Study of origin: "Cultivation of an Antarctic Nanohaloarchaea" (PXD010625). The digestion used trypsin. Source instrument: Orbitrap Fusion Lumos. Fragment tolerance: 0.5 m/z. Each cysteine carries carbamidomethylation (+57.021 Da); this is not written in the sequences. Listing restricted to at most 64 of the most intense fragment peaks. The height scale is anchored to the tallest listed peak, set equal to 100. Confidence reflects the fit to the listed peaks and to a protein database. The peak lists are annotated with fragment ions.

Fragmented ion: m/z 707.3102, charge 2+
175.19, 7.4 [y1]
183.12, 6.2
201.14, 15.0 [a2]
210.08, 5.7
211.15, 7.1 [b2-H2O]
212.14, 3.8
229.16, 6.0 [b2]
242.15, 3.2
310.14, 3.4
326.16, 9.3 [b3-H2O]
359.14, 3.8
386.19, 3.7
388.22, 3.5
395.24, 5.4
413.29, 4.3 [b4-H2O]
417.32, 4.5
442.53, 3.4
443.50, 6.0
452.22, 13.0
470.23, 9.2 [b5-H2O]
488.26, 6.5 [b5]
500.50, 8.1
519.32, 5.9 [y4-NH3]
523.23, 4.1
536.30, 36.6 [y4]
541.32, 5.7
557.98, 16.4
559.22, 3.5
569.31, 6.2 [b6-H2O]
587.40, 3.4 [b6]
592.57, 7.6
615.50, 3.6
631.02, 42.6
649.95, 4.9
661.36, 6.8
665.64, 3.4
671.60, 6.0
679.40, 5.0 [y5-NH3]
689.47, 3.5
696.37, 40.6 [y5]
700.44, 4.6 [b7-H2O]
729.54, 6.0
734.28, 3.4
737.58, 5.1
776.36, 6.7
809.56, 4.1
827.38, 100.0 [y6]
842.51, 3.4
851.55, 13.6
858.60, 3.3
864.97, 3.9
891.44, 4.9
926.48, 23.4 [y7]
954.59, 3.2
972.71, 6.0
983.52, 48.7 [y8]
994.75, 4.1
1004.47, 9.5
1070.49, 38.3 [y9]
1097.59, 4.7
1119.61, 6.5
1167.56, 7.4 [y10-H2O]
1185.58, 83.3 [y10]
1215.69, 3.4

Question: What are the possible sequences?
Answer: EVDSGVMCPTYR
Certainty: high, 99%
Not ruled out: none close